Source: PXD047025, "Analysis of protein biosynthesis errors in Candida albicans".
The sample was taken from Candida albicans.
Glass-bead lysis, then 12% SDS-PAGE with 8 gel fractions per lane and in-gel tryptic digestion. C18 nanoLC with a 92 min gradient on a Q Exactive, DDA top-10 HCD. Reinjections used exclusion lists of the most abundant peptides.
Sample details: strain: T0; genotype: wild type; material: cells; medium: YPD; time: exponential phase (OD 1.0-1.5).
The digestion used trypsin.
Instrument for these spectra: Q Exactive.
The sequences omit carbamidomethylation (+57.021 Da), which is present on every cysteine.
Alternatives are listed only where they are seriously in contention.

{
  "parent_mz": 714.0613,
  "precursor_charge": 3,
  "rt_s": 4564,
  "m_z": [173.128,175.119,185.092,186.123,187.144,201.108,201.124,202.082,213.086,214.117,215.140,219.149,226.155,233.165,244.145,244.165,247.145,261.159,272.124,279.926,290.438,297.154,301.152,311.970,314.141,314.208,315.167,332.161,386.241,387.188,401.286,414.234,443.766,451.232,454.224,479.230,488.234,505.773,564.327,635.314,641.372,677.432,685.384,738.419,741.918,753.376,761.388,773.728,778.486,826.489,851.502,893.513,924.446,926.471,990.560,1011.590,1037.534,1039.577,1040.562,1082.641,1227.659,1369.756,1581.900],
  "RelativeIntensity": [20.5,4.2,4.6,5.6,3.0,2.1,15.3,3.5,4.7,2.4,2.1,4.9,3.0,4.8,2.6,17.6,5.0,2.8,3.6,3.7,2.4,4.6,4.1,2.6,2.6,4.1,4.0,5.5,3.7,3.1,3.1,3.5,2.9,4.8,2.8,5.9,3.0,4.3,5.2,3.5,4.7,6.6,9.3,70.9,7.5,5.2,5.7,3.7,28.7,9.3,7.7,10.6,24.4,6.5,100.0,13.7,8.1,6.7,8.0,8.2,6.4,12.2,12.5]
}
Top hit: LFEKENYLLPDTYIIIR, near certain
Chemical formula: C102H158N22O28 | Bonds covered: 10 of 16 | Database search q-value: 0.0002 | Protein match: tRNA(His) guanylyltransferase (THG1, A0A1D8PQL3) | Residues whose order the peaks leave open: L1-F2, E3-N6, Y13-I14
Fragment annotation: 175.119 -> y1, 185.092 -> internal PD-CO, 213.086 -> internal PD, 233.165 -> a2, 261.159 -> b2, 315.167 -> b5-H2O++, 387.188 -> internal EKE, 401.286 -> y3, 677.432 -> y5, 738.419 -> y12-H2O++, 761.388 -> b6, 778.486 -> y6, 893.513 -> y7, 924.446 -> b7, 990.560 -> y8, 1037.534 -> b8
Likely interfering peptide: LSNVFVIGTEAGKPWVSLPK (3+), giving 201.124 -> b2, 244.165 -> y2, 414.234 -> b4, 1082.641 -> y10, 1369.756 -> y13, 1581.900 -> y15